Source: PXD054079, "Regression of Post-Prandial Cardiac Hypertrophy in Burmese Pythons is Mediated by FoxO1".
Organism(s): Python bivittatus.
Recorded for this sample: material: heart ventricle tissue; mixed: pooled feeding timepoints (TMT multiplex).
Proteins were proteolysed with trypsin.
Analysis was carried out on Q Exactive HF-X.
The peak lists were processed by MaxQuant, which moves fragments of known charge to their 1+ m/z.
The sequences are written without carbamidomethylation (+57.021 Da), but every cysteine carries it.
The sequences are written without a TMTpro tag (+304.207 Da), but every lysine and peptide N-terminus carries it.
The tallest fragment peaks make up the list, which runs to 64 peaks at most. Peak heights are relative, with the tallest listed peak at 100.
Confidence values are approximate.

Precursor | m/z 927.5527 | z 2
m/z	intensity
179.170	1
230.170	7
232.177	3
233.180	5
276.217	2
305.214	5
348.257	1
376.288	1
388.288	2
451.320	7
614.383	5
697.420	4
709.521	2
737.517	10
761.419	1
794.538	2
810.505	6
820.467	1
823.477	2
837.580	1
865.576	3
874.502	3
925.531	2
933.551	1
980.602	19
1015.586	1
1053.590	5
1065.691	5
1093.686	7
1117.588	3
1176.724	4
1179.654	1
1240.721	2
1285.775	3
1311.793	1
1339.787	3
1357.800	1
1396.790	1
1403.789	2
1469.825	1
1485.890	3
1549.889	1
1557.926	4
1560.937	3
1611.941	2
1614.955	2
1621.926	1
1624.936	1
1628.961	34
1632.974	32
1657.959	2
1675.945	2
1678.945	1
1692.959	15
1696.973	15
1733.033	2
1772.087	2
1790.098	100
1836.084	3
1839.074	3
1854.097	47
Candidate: KGADIM[Oxidation]YK
How sure: very high
Bond coverage: 7 of 7 | Source protein: ADP/ATP translocase (SLC25A4, A0A9F2KVX0) | Location: 245-252 | Organism: Python bivittatus | Neutral mass: 1853.091 Da | Order not shown by the fragments: none
Fragment ions:
305.214 → whole tag
451.320 → y1
614.383 → y2
697.420 → y3-CH4SO
709.521 → a1
737.517 → b1
761.419 → y3
794.538 → b2
810.505 → y4-CH4SO
837.580 → a3
865.576 → b3
874.502 → y4
925.531 → y5-CH4SO
980.602 → b4
1053.590 → y7-CH4SO
1065.691 → a5
1093.686 → b5
1117.588 → y7
1176.724 → b6-CH4SO
1240.721 → b6
1339.787 → b7-CH4SO
1403.789 → b7
1854.097 → prec